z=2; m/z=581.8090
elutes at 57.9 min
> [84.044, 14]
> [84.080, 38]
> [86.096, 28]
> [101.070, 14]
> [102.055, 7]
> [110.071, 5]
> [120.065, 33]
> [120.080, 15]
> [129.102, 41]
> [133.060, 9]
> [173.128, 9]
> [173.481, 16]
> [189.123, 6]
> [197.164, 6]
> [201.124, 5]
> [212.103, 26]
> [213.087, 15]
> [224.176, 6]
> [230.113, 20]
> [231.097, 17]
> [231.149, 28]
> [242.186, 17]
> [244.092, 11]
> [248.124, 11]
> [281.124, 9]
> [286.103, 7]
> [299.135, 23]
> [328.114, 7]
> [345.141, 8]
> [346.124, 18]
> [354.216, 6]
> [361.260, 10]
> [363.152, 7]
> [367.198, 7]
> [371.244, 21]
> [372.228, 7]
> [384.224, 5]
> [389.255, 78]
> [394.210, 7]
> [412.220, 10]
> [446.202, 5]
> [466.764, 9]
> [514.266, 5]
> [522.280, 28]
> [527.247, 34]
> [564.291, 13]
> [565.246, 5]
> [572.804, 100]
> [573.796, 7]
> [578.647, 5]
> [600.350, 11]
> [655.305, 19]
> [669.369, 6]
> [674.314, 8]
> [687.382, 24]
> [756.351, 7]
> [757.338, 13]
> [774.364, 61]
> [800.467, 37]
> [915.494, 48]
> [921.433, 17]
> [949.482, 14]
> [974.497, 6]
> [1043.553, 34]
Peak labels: 120.065: y1, 248.124: y2, 363.152: y3, 774.364: y7, 921.433: y8, 242.186: b2, 389.255: b3, 600.350: b5, 687.382: b6, 800.467: b7, 915.494: b8, 1043.553: b9, 522.280: b9²⁺, 102.055: y1-H2O, 230.113: y2-H2O, 231.097: y2-NH3, 345.141: y3-H2O, 346.124: y3-NH3, 756.351: y7-H2O, 757.338: y7-NH3, 224.176: b2-H2O, 371.244: b3-H2O, 372.228: b3-NH3, 669.369: b6-H2O, 361.260: a3, 572.804: precursor-H2O²⁺, 173.128: internal SL-CO, 201.124: internal SL, 212.103: internal PN, 244.092: internal DQ, 281.124: internal PNS-H2O, 299.135: internal PNS, 412.220: internal PNSL, 446.202: internal FPNS, 527.247: internal PNSLD, 655.305: internal PNSLDQ, 84.044: imm. Q-NH3, 84.080: imm. K-NH3, 86.096: imm. L/I, 101.070: imm. Q, 120.080: imm. F
Shortlist:
1) KLFPNSLDQT	almost certain, 99%
Modified residues: none
Elemental formula: C52H83N13O17
Monoisotopic mass: 1161.6030 Da
Bond coverage: 7 of 9
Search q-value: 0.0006
Protein: Calreticulin (CALR, P27797)
Residues: 111-120
Observed mass: 1161.603 Da
Residues the ladder does not order: K1-L2, P4-N5

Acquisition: Species of origin: Homo sapiens. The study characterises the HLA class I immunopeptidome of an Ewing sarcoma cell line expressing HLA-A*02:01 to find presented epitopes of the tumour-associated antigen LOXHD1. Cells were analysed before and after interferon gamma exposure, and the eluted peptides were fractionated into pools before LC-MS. Conditions of this sample: run type: fraction series; strain: SK-N-MC expressing HLA-A*02:01; material: cells; health: Ewing sarcoma; treatment: interferon gamma; dose: 100 IU/mL; time: 24 h; extract: HLA class I peptides (bb7.2 immunoprecipitation); fraction: 8. Enzyme field: none; sample not digested. The fragmentation method was HCD, and the measurements were made on Orbitrap Fusion.